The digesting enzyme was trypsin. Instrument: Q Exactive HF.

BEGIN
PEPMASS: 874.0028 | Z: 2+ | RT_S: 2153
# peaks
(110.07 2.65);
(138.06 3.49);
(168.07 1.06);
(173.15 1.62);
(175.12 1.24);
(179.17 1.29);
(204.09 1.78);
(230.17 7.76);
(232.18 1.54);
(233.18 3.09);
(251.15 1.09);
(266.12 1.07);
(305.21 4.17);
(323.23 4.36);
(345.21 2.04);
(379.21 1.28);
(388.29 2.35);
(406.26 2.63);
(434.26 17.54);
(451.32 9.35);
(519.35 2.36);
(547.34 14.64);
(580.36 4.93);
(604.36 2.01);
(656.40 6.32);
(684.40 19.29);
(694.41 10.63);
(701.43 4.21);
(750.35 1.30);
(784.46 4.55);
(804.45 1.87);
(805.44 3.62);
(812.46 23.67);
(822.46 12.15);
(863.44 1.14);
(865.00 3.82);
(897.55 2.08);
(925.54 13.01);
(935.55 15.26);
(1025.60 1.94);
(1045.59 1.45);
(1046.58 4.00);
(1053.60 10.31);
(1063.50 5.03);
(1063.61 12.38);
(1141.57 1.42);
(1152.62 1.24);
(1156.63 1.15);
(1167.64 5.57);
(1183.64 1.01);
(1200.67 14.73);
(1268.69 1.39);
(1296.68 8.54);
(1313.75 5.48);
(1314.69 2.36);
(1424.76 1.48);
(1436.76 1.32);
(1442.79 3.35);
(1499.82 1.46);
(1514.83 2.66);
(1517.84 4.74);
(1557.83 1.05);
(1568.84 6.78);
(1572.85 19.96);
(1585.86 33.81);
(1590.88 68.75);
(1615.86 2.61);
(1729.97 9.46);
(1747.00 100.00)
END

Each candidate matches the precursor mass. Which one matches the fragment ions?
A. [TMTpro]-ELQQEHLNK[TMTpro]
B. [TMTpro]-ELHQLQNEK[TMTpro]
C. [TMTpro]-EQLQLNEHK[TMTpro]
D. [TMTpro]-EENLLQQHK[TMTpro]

The answer is B. Compare the matched b and y ions: 6 for A, 16 for B, 4 for C and 4 for D.

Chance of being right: 99%
What each peak is: 110.07 -> imm H; 251.15 -> int LH; 266.12 -> int HQ; 305.21 -> intact tag; 379.21 -> int LHQ; 406.26 -> a1; 434.26 -> b1; 451.32 -> y1; 519.35 -> a2; 547.34 -> b2; 580.36 -> y2; 656.40 -> a3; 684.40 -> b3; 694.41 -> y3; 784.46 -> a4; 804.45 -> y4-H2O; 805.44 -> y4-NH3; 812.46 -> b4; 822.46 -> y4; 865.00 -> parent-H2O++; 897.55 -> a5; 925.54 -> b5; 935.55 -> y5; 1025.60 -> a6; 1045.59 -> y6-H2O; 1046.58 -> y6-NH3; 1053.60 -> b6; 1063.61 -> y6; 1167.64 -> b7; 1183.64 -> y7-NH3; 1200.67 -> y7; 1268.69 -> a8; 1296.68 -> b8; 1313.75 -> y8; 1747.00 -> parent